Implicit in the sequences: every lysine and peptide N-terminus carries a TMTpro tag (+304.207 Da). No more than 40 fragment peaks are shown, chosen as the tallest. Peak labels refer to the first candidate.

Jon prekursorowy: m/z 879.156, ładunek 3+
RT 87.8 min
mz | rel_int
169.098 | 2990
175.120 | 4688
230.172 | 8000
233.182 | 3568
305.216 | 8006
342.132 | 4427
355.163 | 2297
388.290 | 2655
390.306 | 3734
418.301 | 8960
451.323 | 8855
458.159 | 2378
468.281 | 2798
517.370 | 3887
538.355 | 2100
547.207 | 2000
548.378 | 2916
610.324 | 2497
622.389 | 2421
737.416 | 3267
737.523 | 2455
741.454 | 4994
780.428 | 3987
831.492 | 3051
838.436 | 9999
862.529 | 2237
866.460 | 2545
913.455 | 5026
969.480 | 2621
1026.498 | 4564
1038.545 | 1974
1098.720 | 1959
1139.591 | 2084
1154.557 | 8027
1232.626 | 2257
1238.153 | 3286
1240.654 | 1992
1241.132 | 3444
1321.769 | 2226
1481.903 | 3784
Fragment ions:
451.323	y1 +K
1098.720	y4 +NTK
1481.903	y8
741.454	y8(2+)
610.324	b3 +SMS
838.436	b5 +LD
969.480	b6 +M
1026.498	b7 +G
1154.557	b8 +Q
305.216	tag ion
Proposed peptide: SMSLDMGQPSQANTKK, probability 90%
PTMs: only the fixed ones
Chemical formula: C93[13C]21H194N24[15N]6O35S2
Monoisotopic mass: 2634.4291 Da
Share of listed intensity explained: 36%
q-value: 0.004
Precursor neutral mass: 2634.446 Da
Residues the ladder does not order: S1-S3, L4-D5, P9-A12, N13-K15

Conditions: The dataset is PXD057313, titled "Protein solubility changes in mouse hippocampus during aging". Source species: Mus musculus. The protein sample was treated with trypsin for digestion. Mass spectrometer Orbitrap Exploris 480, fragmentation HCD.